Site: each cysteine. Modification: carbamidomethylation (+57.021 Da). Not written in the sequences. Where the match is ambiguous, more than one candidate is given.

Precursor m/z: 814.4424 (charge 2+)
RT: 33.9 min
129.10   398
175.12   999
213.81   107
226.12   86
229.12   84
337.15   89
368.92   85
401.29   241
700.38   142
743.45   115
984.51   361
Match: LDGNKVEEGREILR
Confidence in the match: 90%
PTMs: none | Formula: C68H118N22O24 | Monoisotopic mass: 1626.8689 Da | Error: +0.8 ppm | Share of listed intensity explained: 72% | Bonds covered: 4 of 13 | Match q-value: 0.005 | Measured neutral mass: 1626.870 Da
Peaks accounted for:
- y1, 175.12
- b2, 229.12
- y3, 401.29
- y12²⁺, 700.38
- y6, 743.45
- y8-NH3, 984.51

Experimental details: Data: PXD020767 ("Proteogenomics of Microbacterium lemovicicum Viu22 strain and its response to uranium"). Sample from Microbacterium sp. LEw-1055. Recorded for this sample: strain: Viu22. Digestion of the proteins employed trypsin. Data acquired on Q Exactive HF.